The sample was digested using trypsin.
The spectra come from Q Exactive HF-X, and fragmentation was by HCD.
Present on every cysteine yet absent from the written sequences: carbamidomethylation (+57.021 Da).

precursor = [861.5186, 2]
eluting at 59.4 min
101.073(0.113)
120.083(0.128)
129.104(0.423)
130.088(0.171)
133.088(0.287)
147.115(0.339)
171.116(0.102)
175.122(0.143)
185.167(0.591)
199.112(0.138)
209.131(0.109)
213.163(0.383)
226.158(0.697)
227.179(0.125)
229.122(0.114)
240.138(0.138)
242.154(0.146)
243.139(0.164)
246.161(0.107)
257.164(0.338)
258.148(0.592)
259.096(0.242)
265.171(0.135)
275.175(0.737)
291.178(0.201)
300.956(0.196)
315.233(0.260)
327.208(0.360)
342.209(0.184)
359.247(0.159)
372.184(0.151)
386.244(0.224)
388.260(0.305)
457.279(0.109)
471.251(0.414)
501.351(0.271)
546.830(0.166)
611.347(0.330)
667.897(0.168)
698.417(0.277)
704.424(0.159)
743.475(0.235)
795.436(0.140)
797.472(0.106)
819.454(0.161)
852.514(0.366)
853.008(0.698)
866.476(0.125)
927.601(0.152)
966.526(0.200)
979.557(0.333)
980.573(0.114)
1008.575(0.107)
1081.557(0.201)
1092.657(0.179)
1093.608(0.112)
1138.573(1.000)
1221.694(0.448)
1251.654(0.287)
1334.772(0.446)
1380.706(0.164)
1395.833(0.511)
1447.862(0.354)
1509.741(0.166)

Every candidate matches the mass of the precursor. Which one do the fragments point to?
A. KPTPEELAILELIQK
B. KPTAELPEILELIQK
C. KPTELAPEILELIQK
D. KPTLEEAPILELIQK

A, i.e. KPTPEELAILELIQK.

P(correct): 0.99
Peak labels:
| m/z | ion |
|---|---|
| 147.115 | y1 |
| 275.175 | y2 |
| 388.260 | y3 |
| 501.351 | y4 |
| 743.475 | y6 |
| 927.601 | y8 |
| 1395.833 | y12 |
| 698.417 | y12++ |
| 797.472 | y14++ |
| 226.158 | b2 |
| 327.208 | b3 |
| 795.436 | b7 |
| 866.476 | b8 |
| 979.557 | b9 |
| 1092.657 | b10 |
| 546.830 | b10++ |
| 1221.694 | b11 |
| 611.347 | b11++ |
| 1334.772 | b12 |
| 667.897 | b12++ |
| 1447.862 | b13 |
| 129.104 | y1-H2O |
| 130.088 | y1-NH3 |
| 257.164 | y2-H2O |
| 258.148 | y2-NH3 |
| 209.131 | b2-NH3 |
| 852.514 | p-H2O++ |
| 853.008 | p-NH3++ |
| 171.116 | internal PT-CO |
| 199.112 | internal PT |
| 227.179 | internal IL |
| 242.154 | internal IQ |
| 243.139 | internal EL |
| 259.096 | internal EE |
| 372.184 | internal EEL |
| 101.073 | Imm-Q |